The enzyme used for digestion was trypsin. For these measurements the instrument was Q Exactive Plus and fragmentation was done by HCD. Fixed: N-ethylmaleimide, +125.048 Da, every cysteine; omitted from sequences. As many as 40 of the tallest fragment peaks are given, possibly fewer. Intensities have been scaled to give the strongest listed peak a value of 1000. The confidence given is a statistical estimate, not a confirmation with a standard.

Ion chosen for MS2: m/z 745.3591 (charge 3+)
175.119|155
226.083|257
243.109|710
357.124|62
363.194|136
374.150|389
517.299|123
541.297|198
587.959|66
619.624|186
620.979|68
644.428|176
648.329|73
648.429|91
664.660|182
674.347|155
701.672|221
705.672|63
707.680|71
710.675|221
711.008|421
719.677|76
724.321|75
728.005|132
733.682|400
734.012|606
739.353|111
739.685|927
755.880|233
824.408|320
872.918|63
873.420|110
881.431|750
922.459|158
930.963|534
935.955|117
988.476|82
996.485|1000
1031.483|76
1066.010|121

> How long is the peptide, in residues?
17 amino acid residues.

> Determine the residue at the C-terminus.
R, that is, arginine.

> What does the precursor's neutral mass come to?
(m/z − 1.00728) × 3 = 2233.055 Da.

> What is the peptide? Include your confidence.
NQMVNHYHEIKDREHQR (very high, 99%)

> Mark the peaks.
175.119  y1+
363.194  y5++
541.297  y8++
674.347  y10++
755.880  y11++
824.408  y12++
881.431  y13++
930.963  y14++
620.979  y14+++
996.485  y15++
664.660  y15+++
243.109  b2+
374.150  b3+
724.321  b6+
872.918  y13-NH3++
922.459  y14-NH3++
226.083  b2-NH3+
357.124  b3-NH3+
739.353  precursor-H2O+++
739.685  precursor-NH3+++
873.420  y13-NH3++ isotope